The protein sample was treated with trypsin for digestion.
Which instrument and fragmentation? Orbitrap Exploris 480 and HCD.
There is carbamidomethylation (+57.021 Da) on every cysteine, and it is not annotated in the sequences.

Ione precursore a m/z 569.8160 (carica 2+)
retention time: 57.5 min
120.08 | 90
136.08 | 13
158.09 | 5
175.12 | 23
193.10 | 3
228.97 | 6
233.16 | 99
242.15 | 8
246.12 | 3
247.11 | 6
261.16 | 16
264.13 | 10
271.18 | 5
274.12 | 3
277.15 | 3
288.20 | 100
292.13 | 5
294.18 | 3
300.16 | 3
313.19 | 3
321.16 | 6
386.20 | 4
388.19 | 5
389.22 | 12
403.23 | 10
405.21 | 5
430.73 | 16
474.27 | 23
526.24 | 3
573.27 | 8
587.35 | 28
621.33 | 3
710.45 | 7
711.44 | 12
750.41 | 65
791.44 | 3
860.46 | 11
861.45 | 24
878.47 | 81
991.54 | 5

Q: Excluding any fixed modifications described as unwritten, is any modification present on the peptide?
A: No, nothing to report.

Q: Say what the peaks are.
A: 175.12 [y1 +R] | 288.20 [y2 +L] | 403.23 [y3 +D] | 474.27 [y4 +A] | 587.35 [y5 +L] | 294.18 [y5++] | 750.41 [y6 +Y] | 878.47 [y7 +Q] | 261.16 [b2 +FI] | 389.22 [b3 +Q] | 158.09 [y1-NH3] | 271.18 [y2-NH3] | 386.20 [y3-NH3] | 860.46 [y7-H2O] | 861.45 [y7-NH3] | 430.73 [y7-H2O++] | 233.16 [a2] | 242.15 [internal IQ] | 264.13 [internal QY-CO] | 277.15 [internal YL] | 292.13 [internal QY] | 300.16 [internal LAD] | 405.21 [internal IQY] | 120.08 [Imm-F] | 136.08 [Imm-Y]

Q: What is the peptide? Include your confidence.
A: FIQYLADLR 99%

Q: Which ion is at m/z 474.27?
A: m/z 474.27 is identified as y4, representing the last 4 residues (ADLR), charge 1+.

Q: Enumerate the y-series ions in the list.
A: y1, y2, y3, y4, y5, y6 and y7.

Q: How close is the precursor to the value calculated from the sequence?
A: We calculate m/z 569.8164, so the error is -0.7 ppm.